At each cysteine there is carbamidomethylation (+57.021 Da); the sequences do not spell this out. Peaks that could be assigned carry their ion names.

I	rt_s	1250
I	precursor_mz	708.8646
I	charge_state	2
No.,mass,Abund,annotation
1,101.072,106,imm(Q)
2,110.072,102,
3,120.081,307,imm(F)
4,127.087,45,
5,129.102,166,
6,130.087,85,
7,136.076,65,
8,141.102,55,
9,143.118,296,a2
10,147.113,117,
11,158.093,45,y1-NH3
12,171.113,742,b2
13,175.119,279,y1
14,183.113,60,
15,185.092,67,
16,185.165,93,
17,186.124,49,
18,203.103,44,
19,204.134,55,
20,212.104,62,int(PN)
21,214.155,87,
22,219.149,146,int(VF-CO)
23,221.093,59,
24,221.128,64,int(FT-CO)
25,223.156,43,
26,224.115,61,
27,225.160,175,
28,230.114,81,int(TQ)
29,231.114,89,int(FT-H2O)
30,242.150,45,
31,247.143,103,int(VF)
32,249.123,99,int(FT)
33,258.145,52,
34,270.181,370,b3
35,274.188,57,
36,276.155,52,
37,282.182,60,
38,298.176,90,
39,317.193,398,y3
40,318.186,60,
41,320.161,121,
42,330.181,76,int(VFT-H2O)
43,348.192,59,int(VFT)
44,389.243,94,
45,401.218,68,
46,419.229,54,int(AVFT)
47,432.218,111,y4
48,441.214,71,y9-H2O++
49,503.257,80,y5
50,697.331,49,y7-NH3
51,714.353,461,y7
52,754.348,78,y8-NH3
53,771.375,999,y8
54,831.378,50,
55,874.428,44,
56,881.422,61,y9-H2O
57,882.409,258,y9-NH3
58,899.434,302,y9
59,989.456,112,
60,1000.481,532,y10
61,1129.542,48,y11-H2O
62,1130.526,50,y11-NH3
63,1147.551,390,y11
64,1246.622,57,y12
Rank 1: VAVFTQGPNADAAR
Confidence: near certain, 99%
Modified residues: none
Molecular formula: C61H97N19O20
Calculated monoisotopic mass: 1415.7157 Da
Error: -0.8 ppm
Backbone bonds with an ion: 10 of 13
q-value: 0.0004
Neutral mass: 1415.715 Da
Order not shown by the fragments: V1-A2, P8-N9

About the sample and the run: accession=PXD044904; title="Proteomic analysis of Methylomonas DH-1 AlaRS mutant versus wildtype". The analysed material came from Methylomonas sp. Conditions of this sample: strain: DH-1; material: cells; medium: nitrate mineral salts medium with 20% methane. Proteins were proteolysed with trypsin. Fragment spectra were generated by HCD and measured on Q Exactive Plus.